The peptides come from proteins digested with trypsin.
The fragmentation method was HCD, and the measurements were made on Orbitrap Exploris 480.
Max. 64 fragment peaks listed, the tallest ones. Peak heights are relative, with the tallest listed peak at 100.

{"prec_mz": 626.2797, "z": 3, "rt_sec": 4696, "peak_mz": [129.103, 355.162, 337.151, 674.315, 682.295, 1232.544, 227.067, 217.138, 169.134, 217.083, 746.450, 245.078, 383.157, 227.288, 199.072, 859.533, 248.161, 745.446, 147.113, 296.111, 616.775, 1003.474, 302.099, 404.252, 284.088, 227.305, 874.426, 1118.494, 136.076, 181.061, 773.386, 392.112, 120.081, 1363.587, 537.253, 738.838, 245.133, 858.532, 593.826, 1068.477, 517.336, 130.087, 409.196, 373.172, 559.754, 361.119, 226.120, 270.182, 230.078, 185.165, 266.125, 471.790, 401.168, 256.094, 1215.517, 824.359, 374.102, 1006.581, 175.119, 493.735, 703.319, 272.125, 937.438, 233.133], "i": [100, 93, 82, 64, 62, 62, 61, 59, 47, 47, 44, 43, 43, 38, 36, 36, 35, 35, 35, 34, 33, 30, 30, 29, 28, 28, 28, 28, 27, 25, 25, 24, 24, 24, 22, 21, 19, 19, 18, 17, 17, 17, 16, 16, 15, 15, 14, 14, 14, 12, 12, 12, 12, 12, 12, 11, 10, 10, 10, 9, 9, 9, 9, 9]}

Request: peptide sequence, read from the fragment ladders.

Precursor m/z 626.2797, charge 3+, neutral mass 1875.817 Da.

Starting from water plus a proton (19.018), the y series reads from the C-terminus:
y1 147.113: +128.095 = K
y2 296.111: +148.998 = C(+45.99)
y3 409.196: +113.085 = L/I
y4 537.253: +128.057 = Q
y5 674.315: +137.062 = H
y6 773.386: +99.071 = V
y7 874.426: +101.040 = T
y8 1003.474: +129.048 = E
y9 1118.494: +115.020 = D
y10 1232.544: +114.050 = N
y11 1363.587: +131.043 = M
From: last y ion; to: whole peptide (MH+); difference: 513.24 = an open gap

We read the b series from the N-terminus, starting from a proton (1.007):
b2 245.078: +244.071 = a gap that may be D + E, or M(+15.99) + P (this step gives no order)
b3 302.099: +57.021 = G
b4 401.168: +99.069 = V

Between the cleavages of b 401.168 and y 1363.587, by the precursor mass: 113.08 = L/I

What the steps support is {244.071}GVLMNDETVHQLC(+45.99)K; they leave the rest open. Any L could be I.

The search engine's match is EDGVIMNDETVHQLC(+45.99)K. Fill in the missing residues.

244.071: ED, 244.070 by calculation
Calculated mass 1875.817 Da; observed 1875.817 Da.

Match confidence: very high
Assigned peaks: y1-H2O 129.10; y1-NH3 130.09; y1 147.11; a2 217.08; IM-CO internal 217.14; b2-H2O 227.07; ND internal 230.08; b2 245.08; IM internal 245.13; HQ internal 266.13; GVI internal 270.18; DGV internal 272.13; b3-H2O 284.09; y2 296.11; b3 302.10; MND internal 361.12; a4 373.17; b4-H2O 383.16; b4 401.17; y3 409.20; y4 537.25; y9++ 559.75; y10++ 616.78; y5 674.32; y11++ 682.30; y12++ 738.84; y6 773.39; y7 874.43; y8 1003.47; y9 1118.49; y10-NH3 1215.52; y10 1232.54; y11 1363.59